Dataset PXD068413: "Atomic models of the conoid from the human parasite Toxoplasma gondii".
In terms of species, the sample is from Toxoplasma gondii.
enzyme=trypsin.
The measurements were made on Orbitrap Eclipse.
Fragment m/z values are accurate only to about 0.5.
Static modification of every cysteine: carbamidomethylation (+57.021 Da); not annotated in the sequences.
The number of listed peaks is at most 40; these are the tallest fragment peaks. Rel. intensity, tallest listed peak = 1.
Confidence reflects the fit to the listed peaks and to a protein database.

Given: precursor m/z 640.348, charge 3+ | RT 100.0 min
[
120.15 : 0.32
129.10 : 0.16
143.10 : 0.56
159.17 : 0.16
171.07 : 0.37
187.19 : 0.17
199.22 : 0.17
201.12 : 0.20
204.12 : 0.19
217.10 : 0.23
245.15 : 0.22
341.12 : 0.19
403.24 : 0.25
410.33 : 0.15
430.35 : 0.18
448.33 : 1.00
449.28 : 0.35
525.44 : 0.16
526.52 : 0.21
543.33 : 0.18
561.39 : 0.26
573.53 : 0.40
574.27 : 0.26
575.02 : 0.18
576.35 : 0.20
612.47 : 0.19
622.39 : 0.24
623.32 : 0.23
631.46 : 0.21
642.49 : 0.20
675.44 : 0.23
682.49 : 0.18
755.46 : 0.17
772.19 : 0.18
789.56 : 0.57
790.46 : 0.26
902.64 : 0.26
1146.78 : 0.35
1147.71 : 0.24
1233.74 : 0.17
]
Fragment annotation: {"y2+": 204.12, "y4+": 448.33, "y5+": 561.39, "y6+": 675.44, "y7+": 789.56, "y8+": 902.64, "y9++": 525.44, "y10+": 1146.78, "y10++": 574.27, "y11+": 1233.74, "b2+": 171.07, "b6+": 573.53, "y1-H2O+": 129.10, "y2-NH3+": 187.19, "y5-H2O+": 543.33, "y14-H2O++": 772.19, "b8-H2O+": 755.46, "a2+": 143.10, "y4-H2O+ or a5+": 430.35, "immonium F": 120.15, "y4+ iso1": 449.28, "y7+ iso1": 790.46, "y10+ iso1": 1147.71}
Peptide: AVTSVDISPFINNLPFGK (prob. 0.99)
Calculated mass: 1918.0200 Da | Matched intensity: 67% | Bond coverage: 11 of 17 | Protein's organism: Toxoplasma gondii | Neutral mass: 1918.022 Da | Residues whose order the peaks leave open: A1-V2, T3-D6, P15-F16, G17-K18